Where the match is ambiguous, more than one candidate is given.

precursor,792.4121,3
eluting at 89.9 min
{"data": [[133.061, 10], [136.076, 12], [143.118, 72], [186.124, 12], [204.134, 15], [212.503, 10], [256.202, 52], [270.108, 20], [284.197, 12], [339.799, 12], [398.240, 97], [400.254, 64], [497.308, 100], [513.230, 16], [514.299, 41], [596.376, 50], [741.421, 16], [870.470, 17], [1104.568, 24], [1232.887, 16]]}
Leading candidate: [Carbamidomethyl]-IINVVPGDSGVYSFEVQNPVGK
P(correct): 40%
Alternatives: n/a
Ions assigned: b4 (497.308), b3 (398.240), a1 (143.118), y4 (400.254), a2 (256.202), b5 (596.376), y5 (514.299), y10 (1104.568), int(PGD) (270.108), y8 (870.470), y7 (741.421), int(PGDSGV) (513.230), y2 (204.134), y2-H2O (186.124), b2 (284.197), immonium Y (136.076)

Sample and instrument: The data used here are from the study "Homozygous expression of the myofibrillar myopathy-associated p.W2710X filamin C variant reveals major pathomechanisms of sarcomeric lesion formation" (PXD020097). In terms of species, the sample is from Mus musculus. Sample details: material: soleus muscle fiber sarcoplasm, laser-microdissected; extract: tryptic digest. enzyme=trypsin. The instrument was Q Exactive.